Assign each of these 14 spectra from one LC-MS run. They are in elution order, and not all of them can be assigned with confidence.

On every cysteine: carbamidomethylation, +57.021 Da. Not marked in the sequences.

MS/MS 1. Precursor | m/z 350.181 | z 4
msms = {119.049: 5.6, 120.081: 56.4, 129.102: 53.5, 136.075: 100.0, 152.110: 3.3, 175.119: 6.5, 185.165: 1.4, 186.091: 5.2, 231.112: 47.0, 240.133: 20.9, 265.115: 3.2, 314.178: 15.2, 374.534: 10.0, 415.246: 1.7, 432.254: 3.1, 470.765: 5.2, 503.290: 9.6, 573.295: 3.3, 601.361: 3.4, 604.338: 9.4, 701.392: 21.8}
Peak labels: 152.110 (y2^2 +RK), 432.254 (y3 +E), 503.290 (y4 +A), 604.338 (y5 +T), 701.392 (y6 +P), 415.246 (y7^2 +K), 374.534 (y9^3 +YE), 129.102 (y1-H2O), 470.765 (y8-H2O^2), 120.081 (Imm-F), 136.075 (Imm-Y)
Ranked matches:
#1 EFYEKPTAERK, confident, 99%
Elemental formula: C63H96N16O20
Theoretical neutral mass: 1396.6987 Da
Order taken from the database: E1-F2, Y3-E4, R10-K11

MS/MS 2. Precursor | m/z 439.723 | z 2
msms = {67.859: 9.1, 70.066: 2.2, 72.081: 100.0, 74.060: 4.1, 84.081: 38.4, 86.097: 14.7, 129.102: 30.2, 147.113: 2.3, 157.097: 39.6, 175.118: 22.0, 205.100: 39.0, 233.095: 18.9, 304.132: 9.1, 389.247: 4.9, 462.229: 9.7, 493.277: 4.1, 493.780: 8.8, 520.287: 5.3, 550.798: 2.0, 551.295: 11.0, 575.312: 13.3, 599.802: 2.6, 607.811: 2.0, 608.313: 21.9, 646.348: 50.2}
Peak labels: 175.118 (y1 +R), 462.229 (y4 +ASE), 575.312 (y5 +L), 646.348 (y6 +A), 233.095 (b2 +TM), 304.132 (b3 +A), 74.060 (a1), 205.100 (a2), 86.097 (Imm-L/I)
Ranked matches:
#1 TMALASER, confident, 98%
Elemental formula: C35H63N11O13S
Theoretical neutral mass: 877.4328 Da
Order taken from the database: T1-M2, A5-E7

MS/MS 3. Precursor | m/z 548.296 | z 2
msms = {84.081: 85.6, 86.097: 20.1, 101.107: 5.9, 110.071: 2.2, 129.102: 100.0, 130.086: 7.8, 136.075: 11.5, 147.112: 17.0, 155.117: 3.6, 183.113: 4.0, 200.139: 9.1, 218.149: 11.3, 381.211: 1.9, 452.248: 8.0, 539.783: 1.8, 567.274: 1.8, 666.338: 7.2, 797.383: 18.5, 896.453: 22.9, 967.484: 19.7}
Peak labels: 147.112 (y1 +K), 218.149 (y2 +A), 381.211 (y3 +Y), 452.248 (y4 +A), 567.274 (y5 +D), 666.338 (y6 +V), 797.383 (y7 +M), 896.453 (y8 +V), 967.484 (y9 +A), 200.139 (b2 +KA), 129.102 (y1-H2O), 130.086 (y1-NH3), 183.113 (b2-NH3), 101.107 (a1), 539.783 (precursor-NH3^2), 84.081 (Imm-K-NH3), 136.075 (Imm-Y)
Ranked matches:
#1 KAVMVDAYAK, confident, 99%
Elemental formula: C49H82N12O14S
Theoretical neutral mass: 1094.5794 Da
Order taken from the database: none

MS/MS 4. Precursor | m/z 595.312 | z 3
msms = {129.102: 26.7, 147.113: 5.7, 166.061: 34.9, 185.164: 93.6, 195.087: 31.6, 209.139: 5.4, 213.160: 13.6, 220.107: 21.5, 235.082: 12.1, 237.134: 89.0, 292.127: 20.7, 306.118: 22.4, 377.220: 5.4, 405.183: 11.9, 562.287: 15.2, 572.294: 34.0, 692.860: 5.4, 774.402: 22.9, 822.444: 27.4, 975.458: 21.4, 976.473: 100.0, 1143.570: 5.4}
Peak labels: 147.113 (y1 +K), 822.444 (y7), 1143.570 (y10 +PSH), 572.294 (y10^2), 692.860 (y13^2 +AGL), 774.402 (y14^2 +Y), 562.287 (y15^3 +H), 237.134 (b2 +VH), 129.102 (y1-H2O), 209.139 (a2), 292.127 (YAG internal)
Ranked matches:
#1 VHYAGLPSHPQHELAK, probable, 90%
Elemental formula: C81H122N24O22
Theoretical neutral mass: 1782.9166 Da
Order taken from the database: A4-L6, P7-H9, P10-A15

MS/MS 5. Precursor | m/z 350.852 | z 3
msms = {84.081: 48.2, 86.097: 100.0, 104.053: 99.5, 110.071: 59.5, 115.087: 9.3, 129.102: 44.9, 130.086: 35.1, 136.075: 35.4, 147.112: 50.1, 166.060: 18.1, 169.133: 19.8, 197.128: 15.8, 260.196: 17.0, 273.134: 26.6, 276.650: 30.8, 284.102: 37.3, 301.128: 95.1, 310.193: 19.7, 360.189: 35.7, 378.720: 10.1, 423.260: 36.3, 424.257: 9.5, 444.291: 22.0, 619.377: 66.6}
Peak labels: 147.112 (y1 +K), 260.196 (y2 +L), 423.260 (y3 +Y), 619.377 (y5 +PV), 310.193 (y5^2), 378.720 (y6^2 +H), 129.102 (y1-H2O), 130.086 (y1-NH3), 169.133 (PV-CO internal), 197.128 (PV internal), 273.134 (YH-CO internal), 301.128 (YH internal), 360.189 (PVY internal), 84.081 (Imm-K-NH3), 86.097 (Imm-L/I), 104.053 (Imm-M), 110.071 (Imm-H), 136.075 (Imm-Y)
Ranked matches:
#1 MYHPVYLK, confident, 99%
Elemental formula: C51H75N11O11S
Theoretical neutral mass: 1049.5368 Da
Order taken from the database: M1-Y2, P4-V5

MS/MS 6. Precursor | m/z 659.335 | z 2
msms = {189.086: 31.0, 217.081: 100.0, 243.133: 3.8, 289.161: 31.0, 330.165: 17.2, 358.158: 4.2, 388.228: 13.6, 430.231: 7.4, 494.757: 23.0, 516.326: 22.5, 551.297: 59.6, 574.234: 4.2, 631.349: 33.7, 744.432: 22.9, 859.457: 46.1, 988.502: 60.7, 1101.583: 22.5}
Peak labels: 289.161 (y3 +GGR), 388.228 (y4 +V), 516.326 (y5 +K), 631.349 (y6 +D), 744.432 (y7 +I), 859.457 (y8 +D), 430.231 (y8^2), 988.502 (y9 +E), 494.757 (y9^2), 1101.583 (y10 +I), 551.297 (y10^2), 217.081 (b2 +SE), 330.165 (b3 +I), 574.234 (b5 +ED), 189.086 (a2), 243.133 (EI internal), 358.158 (IED internal)
Ranked matches:
#1 SEIEDIDKVGGR, confident, 99%
Elemental formula: C54H92N16O22
Theoretical neutral mass: 1316.6572 Da
Order taken from the database: S1-E2, G10-R12

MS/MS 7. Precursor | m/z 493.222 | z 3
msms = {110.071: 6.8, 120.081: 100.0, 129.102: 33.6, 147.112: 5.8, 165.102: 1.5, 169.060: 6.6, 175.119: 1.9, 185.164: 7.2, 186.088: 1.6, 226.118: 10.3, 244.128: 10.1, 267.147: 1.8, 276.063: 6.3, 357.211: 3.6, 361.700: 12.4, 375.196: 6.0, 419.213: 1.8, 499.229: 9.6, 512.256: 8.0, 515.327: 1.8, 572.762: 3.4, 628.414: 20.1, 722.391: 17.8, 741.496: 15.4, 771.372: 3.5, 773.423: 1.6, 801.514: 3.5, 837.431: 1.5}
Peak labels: 147.112 (y1 +K), 375.196 (y4 +GGN), 512.256 (y5 +H), 722.391 (y7 +PI), 361.700 (y7^2), 419.213 (y8^2 +D), 499.229 (y9^2 +C), 572.762 (y10^2 +F), 129.102 (y1-H2O), 244.128 (y2-NH3), 169.060 (b2-H2O), 276.063 (CD internal), 110.071 (Imm-H), 120.081 (Imm-F)
Ranked matches:
#1 EGFFCDPIHGGNK, confident, 99%
Elemental formula: C65H92N18O20S
Theoretical neutral mass: 1476.6456 Da
Order taken from the database: E1-F3, P7-I8, G10-N12

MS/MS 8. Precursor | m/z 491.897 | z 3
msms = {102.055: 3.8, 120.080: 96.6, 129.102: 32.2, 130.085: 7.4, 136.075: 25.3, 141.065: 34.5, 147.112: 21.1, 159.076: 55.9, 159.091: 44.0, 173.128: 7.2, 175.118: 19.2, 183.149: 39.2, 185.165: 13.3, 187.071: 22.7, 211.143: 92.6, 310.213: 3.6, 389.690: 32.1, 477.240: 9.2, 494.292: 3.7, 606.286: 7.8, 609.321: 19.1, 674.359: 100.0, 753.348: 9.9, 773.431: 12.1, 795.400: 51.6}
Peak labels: 175.118 (y1 +R), 477.240 (y4 +NST), 606.286 (y5 +E), 753.348 (y6 +F), 173.128 (a2), 102.055 (Imm-E), 120.080 (Imm-F)
Ranked matches:
#1 TVCNVFFENSTR, probable, 90%
Elemental formula: C63H96N18O21S
Theoretical neutral mass: 1472.6718 Da
Order taken from the database: T1-F6, N9-T11

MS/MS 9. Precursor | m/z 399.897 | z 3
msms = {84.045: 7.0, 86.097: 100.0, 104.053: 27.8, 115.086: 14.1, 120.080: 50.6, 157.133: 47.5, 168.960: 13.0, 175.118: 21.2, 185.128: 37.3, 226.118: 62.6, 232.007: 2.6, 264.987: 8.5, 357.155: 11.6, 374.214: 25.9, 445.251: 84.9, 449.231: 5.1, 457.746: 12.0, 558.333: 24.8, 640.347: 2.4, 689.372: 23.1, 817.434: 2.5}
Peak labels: 175.118 (y1 +R), 374.214 (y3 +AQ), 445.251 (y4 +A), 558.333 (y5 +L), 689.372 (y6 +M), 817.434 (y7 +Q), 457.746 (y8^2 +P), 185.128 (b2 +AL), 640.347 (b6), 449.231 (y8-NH3^2), 157.133 (a2), 226.118 (PQ internal), 357.155 (PQM internal), 84.045 (Imm-Q-NH3), 86.097 (Imm-L/I), 104.053 (Imm-M)
Ranked matches:
#1 ALVPQMLAAQR, confident, 99%
Elemental formula: C52H92N16O14S
Theoretical neutral mass: 1196.6700 Da
Order taken from the database: A1-L2, A9-Q10

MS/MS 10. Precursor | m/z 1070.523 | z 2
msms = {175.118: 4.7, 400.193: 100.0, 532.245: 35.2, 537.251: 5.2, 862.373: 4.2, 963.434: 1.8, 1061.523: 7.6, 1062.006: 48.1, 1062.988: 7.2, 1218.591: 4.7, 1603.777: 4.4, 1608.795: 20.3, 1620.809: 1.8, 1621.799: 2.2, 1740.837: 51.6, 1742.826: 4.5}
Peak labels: 175.118 (y1 +R), 532.245 (y5), 1603.777 (y14), 1740.837 (y15 +H), 400.193 (b3 +RQD), 537.251 (b4 +H), 1608.795 (b13), 1062.006 (precursor-NH3^2)
Ranked matches:
#1 RQDHPNIPFQLFDNGGER, possible, 60%
#2 something else, possible, 40%

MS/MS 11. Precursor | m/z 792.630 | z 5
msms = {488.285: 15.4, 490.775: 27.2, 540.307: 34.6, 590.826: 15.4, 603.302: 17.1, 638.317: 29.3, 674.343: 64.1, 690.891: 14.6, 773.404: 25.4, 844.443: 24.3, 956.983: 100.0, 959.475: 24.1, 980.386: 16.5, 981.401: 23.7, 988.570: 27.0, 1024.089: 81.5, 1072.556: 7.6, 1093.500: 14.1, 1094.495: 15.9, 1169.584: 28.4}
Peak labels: 488.285 (y4), 603.302 (y5 +D), 674.343 (y6 +A), 773.404 (y7 +V), 844.443 (y8 +A), 959.475 (y9 +D), 1072.556 (y10 +L), 956.983 (y18^2), 638.317 (y18^3), 1169.584 (y23^2), 490.775 (b9^2), 540.307 (b10^2 +V), 590.826 (b11^2 +T), 690.891 (b13^2 +LS), 988.570 (b19^2), 1024.089 (b20^2 +A)
Ranked matches:
#1 AHKRPGYVAVTLSLKPTGVAPGDVTDKQLDAVADLAER, probable, 90%
Elemental formula: C174H288N50O55
Theoretical neutral mass: 3958.1276 Da
Order taken from the database: A1-A9, L12-S13, L14-K15, P16-V19, P21-Q28, L35-R38

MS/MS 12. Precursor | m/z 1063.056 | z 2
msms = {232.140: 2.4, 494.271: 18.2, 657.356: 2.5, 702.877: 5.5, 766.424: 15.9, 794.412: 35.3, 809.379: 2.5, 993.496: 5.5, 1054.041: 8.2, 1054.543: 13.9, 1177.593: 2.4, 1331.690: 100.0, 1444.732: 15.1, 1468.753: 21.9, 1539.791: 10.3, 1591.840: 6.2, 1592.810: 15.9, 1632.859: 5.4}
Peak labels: 232.140 (y2 +GR), 494.271 (y4 +YV), 809.379 (y7 +AED), 993.496 (y9 +AL), 1331.690 (y12 +PLQ), 1468.753 (y13 +H), 1539.791 (y14 +A), 657.356 (b7), 794.412 (b8 +H), 766.424 (a8), 1054.041 (precursor-H2O^2), 1054.543 (precursor-NH3^2)
Ranked matches:
#1 LSVASQAHPLQALAEDYVGR, probable, 90%
Elemental formula: C93H149N27O30
Theoretical neutral mass: 2124.0964 Da
Order taken from the database: L1-Q6, P9-Q11, A12-L13, A14-D16, Y17-V18, G19-R20

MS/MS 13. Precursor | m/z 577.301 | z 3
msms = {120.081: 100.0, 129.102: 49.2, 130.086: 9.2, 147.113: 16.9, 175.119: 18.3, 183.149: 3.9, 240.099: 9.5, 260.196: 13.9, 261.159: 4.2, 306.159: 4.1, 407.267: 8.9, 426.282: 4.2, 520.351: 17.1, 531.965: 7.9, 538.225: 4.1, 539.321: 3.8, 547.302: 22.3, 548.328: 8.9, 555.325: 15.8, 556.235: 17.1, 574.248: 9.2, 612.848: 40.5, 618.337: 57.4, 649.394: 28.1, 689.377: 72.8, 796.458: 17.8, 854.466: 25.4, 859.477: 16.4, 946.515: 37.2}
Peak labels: 175.119 (y1 +R), 306.159 (y2 +M), 547.302 (y4 +QL), 618.337 (y5 +A), 689.377 (y6 +A), 859.477 (y8 +GL), 946.515 (y9 +S), 574.248 (b6), 240.099 (b2-H2O), 556.235 (b6-H2O), 539.321 (PLSGLA internal)
Ranked matches:
#1 EQGSATPLSGLAAQLMR, possible, 50%
#2 EQGSATPISGLAAQLMR, possible, 50%
I/L variants: identical fragment masses.
Probably co-isolated: RLGVEEGIKLEPSTFELFLK (4+, m/z 577.08): 147.113 (y1), 260.196 (y2), 407.267 (y3), 426.282 (b4), 520.351 (y4), 555.325 (b5), 649.394 (y5), 796.458 (y6)

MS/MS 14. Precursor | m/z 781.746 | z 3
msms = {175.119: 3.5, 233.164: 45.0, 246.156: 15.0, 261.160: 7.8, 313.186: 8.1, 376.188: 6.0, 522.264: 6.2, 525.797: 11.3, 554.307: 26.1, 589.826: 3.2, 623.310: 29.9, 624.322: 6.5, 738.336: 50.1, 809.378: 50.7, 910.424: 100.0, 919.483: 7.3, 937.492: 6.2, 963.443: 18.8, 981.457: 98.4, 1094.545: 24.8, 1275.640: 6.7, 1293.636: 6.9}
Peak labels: 175.119 (y1 +R), 246.156 (y2 +A), 522.264 (y4 +FE), 623.310 (y5 +T), 738.336 (y6 +D), 809.378 (y7 +A), 910.424 (y8 +T), 981.457 (y9 +A), 1094.545 (y10 +I), 1293.636 (y13 +GAA), 261.160 (b2 +FL), 376.188 (b3 +D), 937.492 (b8), 963.443 (y9-H2O), 1275.640 (y13-H2O), 919.483 (b8-H2O), 233.164 (a2), 313.186 (LGAA internal)
Ranked matches:
#1 FLDSFLTLLGAAIATADTFEAR, probable, 95%
Elemental formula: C108H167N25O33
Theoretical neutral mass: 2342.2158 Da
Order taken from the database: F1-L2, S4-L8, G10-A12, F19-E20

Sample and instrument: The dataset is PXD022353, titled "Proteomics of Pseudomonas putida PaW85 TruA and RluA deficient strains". Derived from Pseudomonas putida KT2440. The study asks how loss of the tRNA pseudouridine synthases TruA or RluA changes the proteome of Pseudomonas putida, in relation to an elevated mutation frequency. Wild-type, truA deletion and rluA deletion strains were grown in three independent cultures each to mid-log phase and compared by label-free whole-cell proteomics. Experimental condition: strain: PaW85 (KT2440 isogenic); material: whole cells; genotype: rluA deletion; medium: M9 glucose + casamino acids; time: mid-log phase. Protease for the digest: trypsin. What were the spectra measured on? LTQ Orbitrap XL.